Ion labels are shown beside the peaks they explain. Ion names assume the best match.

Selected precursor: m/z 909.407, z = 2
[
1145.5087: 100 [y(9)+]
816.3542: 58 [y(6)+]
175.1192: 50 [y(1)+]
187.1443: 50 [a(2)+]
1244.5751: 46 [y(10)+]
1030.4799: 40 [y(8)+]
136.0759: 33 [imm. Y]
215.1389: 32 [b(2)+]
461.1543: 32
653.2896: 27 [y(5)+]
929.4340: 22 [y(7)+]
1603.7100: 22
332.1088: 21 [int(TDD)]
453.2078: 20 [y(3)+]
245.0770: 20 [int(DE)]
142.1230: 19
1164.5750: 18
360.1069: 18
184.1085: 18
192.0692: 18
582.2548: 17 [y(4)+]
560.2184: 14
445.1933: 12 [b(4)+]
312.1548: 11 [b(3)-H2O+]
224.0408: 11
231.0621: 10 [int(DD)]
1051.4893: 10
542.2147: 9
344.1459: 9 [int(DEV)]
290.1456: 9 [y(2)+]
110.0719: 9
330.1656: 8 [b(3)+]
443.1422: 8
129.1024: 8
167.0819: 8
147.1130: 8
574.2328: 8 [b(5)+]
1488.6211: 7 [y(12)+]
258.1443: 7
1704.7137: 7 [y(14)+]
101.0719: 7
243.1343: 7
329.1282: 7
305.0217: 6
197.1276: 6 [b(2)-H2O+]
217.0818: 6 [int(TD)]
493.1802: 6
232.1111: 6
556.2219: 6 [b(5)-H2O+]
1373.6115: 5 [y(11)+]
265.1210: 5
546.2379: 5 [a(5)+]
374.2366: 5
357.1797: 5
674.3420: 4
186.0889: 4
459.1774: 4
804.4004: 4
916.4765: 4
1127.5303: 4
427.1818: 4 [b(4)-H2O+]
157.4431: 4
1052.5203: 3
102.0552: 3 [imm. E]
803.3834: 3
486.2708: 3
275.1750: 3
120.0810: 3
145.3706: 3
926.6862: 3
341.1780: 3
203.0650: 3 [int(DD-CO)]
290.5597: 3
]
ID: ITDDEVDTLYAEYDR
Match confidence: confident, 99%
Modified residues: none | Calculated mass: 1816.8003 Da | Cleavages seen: 14 of 14 | Protein match: L-arabinose isomerase (araA, P94523) | Protein positions: 220-234 | Organism: Bacillus subtilis | Precursor neutral mass: 1816.799 Da | Residues the ladder does not order: none

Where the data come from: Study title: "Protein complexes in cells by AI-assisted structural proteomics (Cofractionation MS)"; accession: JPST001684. Taxon: Bacillus subtilis subsp. subtilis str. 168. Conditions of this sample: strain: 168. The protein sample was treated with trypsin for digestion. Spectra were acquired on Q Exactive.